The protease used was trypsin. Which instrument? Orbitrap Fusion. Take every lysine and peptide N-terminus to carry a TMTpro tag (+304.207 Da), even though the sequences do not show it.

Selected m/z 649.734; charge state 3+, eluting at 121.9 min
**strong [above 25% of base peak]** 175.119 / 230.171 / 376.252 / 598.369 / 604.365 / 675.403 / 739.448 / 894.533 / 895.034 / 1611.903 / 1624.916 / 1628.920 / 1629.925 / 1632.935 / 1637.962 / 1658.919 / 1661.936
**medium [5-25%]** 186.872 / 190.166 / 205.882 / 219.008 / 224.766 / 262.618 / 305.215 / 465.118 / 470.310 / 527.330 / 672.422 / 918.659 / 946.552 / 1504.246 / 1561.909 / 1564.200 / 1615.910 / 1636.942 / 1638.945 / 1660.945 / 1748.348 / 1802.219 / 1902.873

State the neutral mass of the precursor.
Result 1946.180 Da; calc: (m/z − 1.00728) × 3.

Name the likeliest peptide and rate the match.
AVEALKEAGPVVR [99%]

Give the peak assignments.
| m/z | ion |
|---|---|
| 175.119 | y1 |
| 470.310 | y4 |
| 527.330 | y5 |
| 598.369 | y6 |
| 672.422 | y10^2 |
| 376.252 | b1 |
| 604.365 | b3 |
| 675.403 | b4 |
| 739.448 | b9^2 |
| 305.215 | tag ion |

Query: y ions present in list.
y1, y4, y5, y6 and y10.

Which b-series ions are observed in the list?
b1, b3, b4 and b9.

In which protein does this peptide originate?
Disks large homolog 3 (Dlg3, P70175), residues 217 to 229.

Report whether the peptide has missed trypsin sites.
The count is 1, after K6.